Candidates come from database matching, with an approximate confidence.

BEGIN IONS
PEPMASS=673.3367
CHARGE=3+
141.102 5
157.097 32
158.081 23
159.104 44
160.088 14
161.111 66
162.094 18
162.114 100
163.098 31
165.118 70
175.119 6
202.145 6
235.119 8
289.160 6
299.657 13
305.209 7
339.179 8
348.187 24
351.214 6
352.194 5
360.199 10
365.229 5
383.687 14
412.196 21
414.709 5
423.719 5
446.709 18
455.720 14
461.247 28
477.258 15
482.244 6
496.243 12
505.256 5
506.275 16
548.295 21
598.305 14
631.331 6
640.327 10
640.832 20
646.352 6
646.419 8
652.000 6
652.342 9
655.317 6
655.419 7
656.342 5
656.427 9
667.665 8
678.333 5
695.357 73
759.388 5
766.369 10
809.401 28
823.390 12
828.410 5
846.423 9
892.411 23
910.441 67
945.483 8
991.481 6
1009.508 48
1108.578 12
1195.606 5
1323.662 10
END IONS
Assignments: 175.12 = y1; 289.16 = y3; 360.20 = y4; 461.25 = y5; 598.31 = y6; 299.66 = y6(2+); 695.36 = y7; 348.19 = y7(2+); 809.40 = y8; 455.72 = y9(2+); 505.26 = y10(2+); 1195.61 = y12; 477.26 = b2; 548.30 = b3; 766.37 = b5; 823.39 = b6; 910.44 = b7; 1009.51 = b8; 1108.58 = b9; 1323.66 = b11; 678.33 = y7-NH3; 339.18 = y7-H2O(2+); 631.33 = b4-CH4SO; 759.39 = b6-CH4SO; 846.42 = b7-CH4SO; 892.41 = b7-H2O; 991.48 = b8-H2O; 667.67 = parent-NH3(3+); 235.12 = int. PH
Proposed sequence: [iTRAQ8plex]-GDAM[Oxidation]AGSVVTNPHTAGGR
ID confidence: confident
Not ruled out: none found
Monoisotopic mass: 2016.9954 Da; From protein: Cystathionine gamma-synthase (PHATRDRAFT_49903, B7GC92); Precursor neutral mass: 2016.988 Da

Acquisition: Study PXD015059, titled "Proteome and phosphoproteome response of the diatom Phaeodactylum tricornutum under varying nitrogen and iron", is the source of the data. Organism: Phaeodactylum tricornutum. Conditions of this sample: material: cells. Digestion was done with trypsin. Acquisition was done on LTQ Orbitrap Velos.